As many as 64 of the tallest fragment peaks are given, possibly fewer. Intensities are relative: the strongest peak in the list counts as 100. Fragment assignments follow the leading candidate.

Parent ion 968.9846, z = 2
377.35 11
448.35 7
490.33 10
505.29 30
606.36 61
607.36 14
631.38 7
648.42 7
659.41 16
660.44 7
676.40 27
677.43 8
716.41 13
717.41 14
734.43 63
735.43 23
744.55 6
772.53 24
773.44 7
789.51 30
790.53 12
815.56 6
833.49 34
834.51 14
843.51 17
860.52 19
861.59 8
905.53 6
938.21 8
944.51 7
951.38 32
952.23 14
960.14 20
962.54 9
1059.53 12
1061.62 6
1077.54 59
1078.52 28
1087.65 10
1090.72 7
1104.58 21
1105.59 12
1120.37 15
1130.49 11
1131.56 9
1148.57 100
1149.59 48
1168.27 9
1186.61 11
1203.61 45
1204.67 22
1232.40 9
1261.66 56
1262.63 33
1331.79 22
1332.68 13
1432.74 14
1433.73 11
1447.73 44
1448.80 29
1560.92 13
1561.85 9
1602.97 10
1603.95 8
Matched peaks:
- 448.35: y3
- 505.29: y4
- 606.36: y5
- 734.43: y6
- 833.49: y7
- 962.54: y8
- 1077.54: y9
- 1148.57: y10
- 1261.66: y11
- 631.38: y11^2
- 1447.73: y12
- 1560.92: y13
- 377.35: b3
- 490.33: b4
- 676.40: b5
- 789.51: b6
- 860.52: b7
- 1104.58: b9
- 1203.61: b10
- 1331.79: b11
- 1432.74: b12
- 1602.97: b14
- 716.41: y6-H2O
- 717.41: y6-NH3
- 815.56: y7-H2O
- 944.51: y8-H2O
- 1059.53: y9-H2O
- 1130.49: y10-H2O
- 659.41: b5-NH3
- 772.53: b6-NH3
- 843.51: b7-NH3
- 1087.65: b9-NH3
- 1186.61: b10-NH3
- 648.42: a5
- 960.14: p-H2O^2
- 607.36: y5+i
- 660.44: b5-NH3+i
- 677.43: b5+i
- 735.43: y6+i
- 773.44: b6-NH3+i
- 790.53: b6+i
- 834.51: y7+i
- 861.59: b7+i
- 1078.52: y9+i
- 1105.59: b9+i
- 1149.59: y10+i
- 1204.67: b10+i
- 1262.63: y11+i
- 1332.68: b11+i
- 1433.73: b12+i
- 1448.80: y12+i
- 1561.85: y13+i
- 1603.95: b14+i
Call: YNVLWIADEVQTGLC(+57.02)R, very strong, 99%
Modifications: carbamidomethylation on C15; Elemental formula: C86H133N23O26S; Calculated mass: 1935.9513 Da; Error: +1.7 ppm; Bonds covered: 12 of 15; Observed mass: 1935.955 Da

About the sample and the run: The sample was taken from Magallana gigas. Digestion protease: trypsin. Expect fragment mass errors of up to 0.5 m/z.